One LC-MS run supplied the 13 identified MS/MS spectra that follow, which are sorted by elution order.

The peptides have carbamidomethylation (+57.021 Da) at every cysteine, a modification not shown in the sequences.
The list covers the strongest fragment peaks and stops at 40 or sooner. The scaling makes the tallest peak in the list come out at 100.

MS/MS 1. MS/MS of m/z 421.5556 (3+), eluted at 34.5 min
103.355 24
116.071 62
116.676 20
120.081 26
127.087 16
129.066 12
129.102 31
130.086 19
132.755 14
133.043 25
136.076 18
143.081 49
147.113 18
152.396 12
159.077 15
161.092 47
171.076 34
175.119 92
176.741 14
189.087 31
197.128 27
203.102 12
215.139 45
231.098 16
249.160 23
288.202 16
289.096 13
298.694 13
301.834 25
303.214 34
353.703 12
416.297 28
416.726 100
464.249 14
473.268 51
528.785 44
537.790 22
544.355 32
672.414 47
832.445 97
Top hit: STEICQQLKR, confident, 99%
Molecular formula: C51H91N17O18S | Precursor mass error: +0.1 ppm | Cleavages seen: 8 of 9 | Neutral mass: 1261.645 Da
Peak assignments:
133.043: immonium C(cam)
161.092: a2
171.076: b2-H2O
175.119: y1
189.087: b2
203.102: internal TE-CO
231.098: internal TE
289.096: internal CQ
303.214: y2
416.297: y3
416.726: y6++
473.268: y7++
528.785: y8-H2O++
537.790: y8++
544.355: y4
672.414: y5
832.445: y6

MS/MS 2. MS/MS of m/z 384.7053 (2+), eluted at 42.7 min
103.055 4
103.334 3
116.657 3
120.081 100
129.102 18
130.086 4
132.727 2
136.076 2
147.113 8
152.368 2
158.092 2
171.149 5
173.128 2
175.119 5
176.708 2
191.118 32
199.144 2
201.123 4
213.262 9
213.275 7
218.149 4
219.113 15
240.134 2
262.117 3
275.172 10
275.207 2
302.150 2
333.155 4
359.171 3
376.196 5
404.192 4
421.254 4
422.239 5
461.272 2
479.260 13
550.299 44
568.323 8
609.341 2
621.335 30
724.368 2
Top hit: FAAGFGAK, confident, 99%
Molecular formula: C37H53N9O9 | Precursor mass error: -0.8 ppm | Cleavages seen: 7 of 7 | Neutral mass: 767.396 Da
Peak assignments:
120.081: immonium F
129.102: y1-H2O
130.086: y1-NH3
147.113: y1
191.118: a2
201.123: y2-NH3
218.149: y2
219.113: b2
240.134: y5++
262.117: internal GFG
275.172: y3
333.155: internal AGFG
422.239: y4
479.260: y5
550.299: y6
621.335: y7

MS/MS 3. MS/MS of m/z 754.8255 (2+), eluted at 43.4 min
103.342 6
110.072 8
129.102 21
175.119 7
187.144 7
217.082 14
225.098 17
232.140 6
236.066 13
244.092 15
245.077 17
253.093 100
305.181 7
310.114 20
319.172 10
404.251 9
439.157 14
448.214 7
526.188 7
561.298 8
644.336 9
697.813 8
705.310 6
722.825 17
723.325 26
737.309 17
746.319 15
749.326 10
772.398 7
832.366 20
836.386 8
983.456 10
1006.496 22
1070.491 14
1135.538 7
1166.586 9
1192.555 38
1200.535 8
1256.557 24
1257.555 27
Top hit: DHGESFQM[Oxidation]LESGR, confident, 99%
Molecular formula: C61H93N19O24S | Precursor mass error: +0.2 ppm | Cleavages seen: 10 of 12 | Neutral mass: 1507.636 Da
Peak assignments:
110.072: immonium H
175.119: y1
217.082: internal ES
225.098: a2
232.140: y2
253.093: b2
310.114: b3
319.172: y3
439.157: b4
448.214: y4
526.188: b5
561.298: y5
644.336: y6-CH4SO
722.825: precursor-CH4SO++
723.325: precursor-CH4SO++ iso1
772.398: y7-CH4SO
836.386: y7
983.456: y8
1006.496: y9-CH4SO
1070.491: y9
1135.538: y10-CH4SO
1192.555: y11-CH4SO
1256.557: y11
1257.555: y11 iso1

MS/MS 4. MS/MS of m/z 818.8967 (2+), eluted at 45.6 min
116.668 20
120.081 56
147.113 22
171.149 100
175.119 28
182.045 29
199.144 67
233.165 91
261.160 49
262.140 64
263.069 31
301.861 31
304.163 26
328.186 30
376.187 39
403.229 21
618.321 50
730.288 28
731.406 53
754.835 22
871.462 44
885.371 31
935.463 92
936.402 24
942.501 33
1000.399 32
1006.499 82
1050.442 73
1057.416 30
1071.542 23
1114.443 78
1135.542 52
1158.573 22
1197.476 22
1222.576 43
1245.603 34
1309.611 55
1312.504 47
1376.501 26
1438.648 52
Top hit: VVESSEAGM[Oxidation]LSQVER, confident, 99%
Molecular formula: C66H113N19O27S | Precursor mass error: +0.9 ppm | Cleavages seen: 11 of 14 | Neutral mass: 1635.779 Da
Peak assignments:
171.149: a2
175.119: y1
199.144: b2
304.163: y2
328.186: b3
403.229: y3
618.321: y5
731.406: y6
871.462: y8-CH4SO
935.463: y8
942.501: y9-CH4SO
1006.499: y9
1071.542: y10-CH4SO
1135.542: y10
1158.573: y11-CH4SO
1222.576: y11
1245.603: y12-CH4SO
1309.611: y12
1438.648: y13

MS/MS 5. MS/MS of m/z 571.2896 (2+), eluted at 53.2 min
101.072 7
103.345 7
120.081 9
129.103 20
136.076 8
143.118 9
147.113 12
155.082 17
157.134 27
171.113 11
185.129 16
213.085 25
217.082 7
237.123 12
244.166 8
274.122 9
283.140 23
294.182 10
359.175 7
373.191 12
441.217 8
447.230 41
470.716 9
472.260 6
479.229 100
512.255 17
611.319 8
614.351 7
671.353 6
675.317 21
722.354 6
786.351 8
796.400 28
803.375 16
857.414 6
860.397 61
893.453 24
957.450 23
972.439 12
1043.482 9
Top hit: LAPGQYAM[Oxidation]FK, confident, 99%
Molecular formula: C53H80N12O14S | Precursor mass error: +0.8 ppm | Cleavages seen: 8 of 9 | Neutral mass: 1140.565 Da
Peak assignments:
101.072: immonium Q
120.081: immonium F
129.103: y1-H2O
136.076: immonium Y
147.113: y1
155.082: internal PG
157.134: a2
185.129: b2
283.140: internal PGQ
294.182: y2
441.217: y3
447.230: y8-CH4SO++
470.716: y8-NH3++
479.229: y8++
512.255: y4
611.319: y5-CH4SO
675.317: y5
786.351: y6-NH3
796.400: y7-CH4SO
803.375: y6
860.397: y7
893.453: y8-CH4SO
957.450: y8

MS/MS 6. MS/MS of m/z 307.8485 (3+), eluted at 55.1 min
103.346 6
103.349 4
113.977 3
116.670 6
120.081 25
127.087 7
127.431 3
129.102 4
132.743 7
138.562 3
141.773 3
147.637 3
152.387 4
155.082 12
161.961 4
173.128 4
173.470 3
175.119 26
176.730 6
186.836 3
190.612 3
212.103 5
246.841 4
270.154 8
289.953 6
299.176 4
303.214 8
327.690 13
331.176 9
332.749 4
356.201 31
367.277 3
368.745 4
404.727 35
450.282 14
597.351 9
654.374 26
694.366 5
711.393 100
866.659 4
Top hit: IPGGFFKR, confident, 99%
Molecular formula: C45H68N12O9 | Precursor mass error: +0.5 ppm | Cleavages seen: 7 of 7 | Neutral mass: 920.524 Da
Peak assignments:
120.081: immonium F
127.087: internal PG-CO
155.082: internal PG
175.119: y1
212.103: internal PGG
270.154: y7+++
299.176: y4++
303.214: y2
327.690: y5++
356.201: y6++
404.727: y7++
450.282: y3
597.351: y4
654.374: y5
694.366: y6-NH3
711.393: y6

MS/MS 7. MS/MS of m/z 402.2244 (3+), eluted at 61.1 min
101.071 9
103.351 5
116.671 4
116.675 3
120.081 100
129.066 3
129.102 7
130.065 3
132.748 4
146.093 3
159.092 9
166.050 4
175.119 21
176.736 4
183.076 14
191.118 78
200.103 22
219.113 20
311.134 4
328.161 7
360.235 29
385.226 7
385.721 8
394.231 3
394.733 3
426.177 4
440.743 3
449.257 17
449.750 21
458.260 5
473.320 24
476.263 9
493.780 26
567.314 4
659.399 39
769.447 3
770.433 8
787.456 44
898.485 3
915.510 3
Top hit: AFAQQWLGKR, confident, 99%
Molecular formula: C56H85N17O13 | Precursor mass error: +0.1 ppm | Cleavages seen: 8 of 9 | Neutral mass: 1203.651 Da
Peak assignments:
101.071: immonium Q
120.081: immonium F
159.092: immonium W
175.119: y1
191.118: a2
200.103: internal AQ
219.113: b2
328.161: internal AQQ
360.235: y3
385.721: y6-NH3++
394.231: y6++
449.750: y7-NH3++
458.260: y7++
473.320: y4
493.780: y8++
567.314: y9++
659.399: y5
770.433: y6-NH3
787.456: y6
898.485: y7-NH3
915.510: y7

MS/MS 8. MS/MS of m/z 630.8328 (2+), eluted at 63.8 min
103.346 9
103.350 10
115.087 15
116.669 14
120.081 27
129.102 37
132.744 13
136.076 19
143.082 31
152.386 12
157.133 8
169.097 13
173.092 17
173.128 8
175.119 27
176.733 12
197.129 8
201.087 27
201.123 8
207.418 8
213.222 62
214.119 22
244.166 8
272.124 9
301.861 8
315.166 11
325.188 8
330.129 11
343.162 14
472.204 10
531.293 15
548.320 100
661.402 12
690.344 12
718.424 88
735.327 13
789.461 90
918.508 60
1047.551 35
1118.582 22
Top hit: AAAEEAGLPLYR, confident, 99%
Molecular formula: C56H89N15O18 | Precursor mass error: +0.0 ppm | Cleavages seen: 8 of 11 | Neutral mass: 1259.651 Da
Peak assignments:
115.087: a2
136.076: immonium Y
143.082: b2
173.092: internal AE-CO
175.119: y1
201.087: internal AE
214.119: b3
272.124: internal AAE
315.166: a4
330.129: internal AEE
343.162: b4
472.204: b5
531.293: y4-NH3
548.320: y4
661.402: y5
718.424: y6
789.461: y7
918.508: y8
1047.551: y9
1118.582: y10

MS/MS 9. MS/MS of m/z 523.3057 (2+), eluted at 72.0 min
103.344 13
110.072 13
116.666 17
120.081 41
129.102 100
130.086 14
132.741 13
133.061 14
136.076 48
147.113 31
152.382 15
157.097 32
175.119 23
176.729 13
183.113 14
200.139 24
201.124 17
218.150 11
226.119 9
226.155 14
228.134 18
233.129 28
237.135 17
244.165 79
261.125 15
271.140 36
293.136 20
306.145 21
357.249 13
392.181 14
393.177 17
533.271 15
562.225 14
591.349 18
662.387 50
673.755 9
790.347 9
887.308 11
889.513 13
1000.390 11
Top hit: GVNIAYAIPK, confident, 99%
Molecular formula: C49H80N12O13 | Precursor mass error: +0.1 ppm | Cleavages seen: 7 of 9 | Neutral mass: 1044.597 Da
Peak assignments:
129.102: a2
130.086: y1-NH3
136.076: immonium Y
147.113: y1
157.097: b2
200.139: internal NI-CO
226.155: y2-H2O
228.134: internal NI
244.165: y2
271.140: b3
306.145: internal AYA
357.249: y3
591.349: y5
662.387: y6
889.513: y8

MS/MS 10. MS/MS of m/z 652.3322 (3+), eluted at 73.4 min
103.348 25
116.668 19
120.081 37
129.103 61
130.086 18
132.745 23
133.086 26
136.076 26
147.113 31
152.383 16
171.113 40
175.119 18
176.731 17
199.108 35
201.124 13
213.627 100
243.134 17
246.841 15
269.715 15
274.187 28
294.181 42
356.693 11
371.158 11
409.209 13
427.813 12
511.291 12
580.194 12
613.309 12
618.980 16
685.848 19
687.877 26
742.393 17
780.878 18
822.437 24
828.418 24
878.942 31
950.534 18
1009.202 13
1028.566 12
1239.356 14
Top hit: TPTGDLSFDAKGDLKDFK, confident, 99%
Molecular formula: C87H135N21O30 | Precursor mass error: +3.3 ppm | Cleavages seen: 10 of 17 | Neutral mass: 1953.975 Da
Peak assignments:
120.081: immonium F
129.103: y1-H2O
130.086: y1-NH3
147.113: y1
171.113: a2
199.108: b2
294.181: y2
371.158: internal PTGD
409.209: y3
511.291: y9++
685.848: y12++
742.393: y13++
822.437: y7
828.418: y15++
878.942: y16++
950.534: y8

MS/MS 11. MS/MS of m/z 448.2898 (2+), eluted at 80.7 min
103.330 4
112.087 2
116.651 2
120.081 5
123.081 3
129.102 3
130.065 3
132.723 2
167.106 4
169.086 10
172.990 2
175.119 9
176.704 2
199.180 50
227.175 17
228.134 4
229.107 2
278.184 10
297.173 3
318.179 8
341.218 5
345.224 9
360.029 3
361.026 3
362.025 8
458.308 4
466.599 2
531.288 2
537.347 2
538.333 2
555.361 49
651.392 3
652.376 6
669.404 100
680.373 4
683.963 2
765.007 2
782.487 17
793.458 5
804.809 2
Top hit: IINPLGIR, confident, 99%
Molecular formula: C41H74N12O10 | Precursor mass error: -0.0 ppm | Cleavages seen: 6 of 7 | Neutral mass: 894.565 Da
Peak assignments:
112.087: immonium R-NH3
175.119: y1
199.180: a2
227.175: b2
228.134: internal IN
278.184: y5++
341.218: b3
345.224: y3
458.308: y4
538.333: y5-NH3
555.361: y5
652.376: y6-NH3
669.404: y6
782.487: y7

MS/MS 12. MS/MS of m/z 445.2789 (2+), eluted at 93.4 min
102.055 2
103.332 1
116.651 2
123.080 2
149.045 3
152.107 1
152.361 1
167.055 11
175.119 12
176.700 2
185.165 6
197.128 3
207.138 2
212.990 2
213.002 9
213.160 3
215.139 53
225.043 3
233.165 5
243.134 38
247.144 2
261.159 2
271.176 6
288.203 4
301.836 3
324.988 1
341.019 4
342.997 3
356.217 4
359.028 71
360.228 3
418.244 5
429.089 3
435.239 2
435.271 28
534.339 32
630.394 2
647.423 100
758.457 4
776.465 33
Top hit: IELVFIR, probable, 95%
Molecular formula: C43H72N10O10 | Precursor mass error: -0.0 ppm | Cleavages seen: 6 of 6 | Neutral mass: 888.543 Da
Peak assignments:
102.055: immonium E
175.119: y1
185.165: internal LV-CO
213.160: internal LV
215.139: a2
233.165: internal FI-CO
243.134: b2
247.144: internal VF
261.159: internal FI
271.176: y2-NH3
288.203: y2
356.217: b3
360.228: internal LVF
418.244: y3-NH3
435.271: y3
534.339: y4
630.394: y5-NH3
647.423: y5
758.457: y6-H2O
776.465: y6

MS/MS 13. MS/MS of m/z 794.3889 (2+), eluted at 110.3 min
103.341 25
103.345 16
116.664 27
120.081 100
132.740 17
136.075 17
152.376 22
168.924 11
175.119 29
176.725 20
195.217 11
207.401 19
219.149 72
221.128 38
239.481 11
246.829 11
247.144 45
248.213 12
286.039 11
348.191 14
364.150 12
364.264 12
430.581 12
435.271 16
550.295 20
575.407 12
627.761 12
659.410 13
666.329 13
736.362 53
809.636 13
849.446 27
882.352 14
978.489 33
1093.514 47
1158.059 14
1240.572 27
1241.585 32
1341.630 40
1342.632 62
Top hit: FVTFDEIADDFIR, confident, 99%
Molecular formula: C74H106N16O23 | Precursor mass error: +1.0 ppm | Cleavages seen: 9 of 12 | Neutral mass: 1586.763 Da
Peak assignments:
120.081: immonium F
175.119: y1
219.149: a2
247.144: b2
348.191: b3
364.150: internal TFD
435.271: y3
550.295: y4
736.362: y6
849.446: y7
978.489: y8
1093.514: y9
1240.572: y10
1241.585: y10 iso1
1341.630: y11
1342.632: y11 iso1

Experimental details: The protein sample was treated with trypsin for digestion. Instrument for these spectra: Q Exactive HF.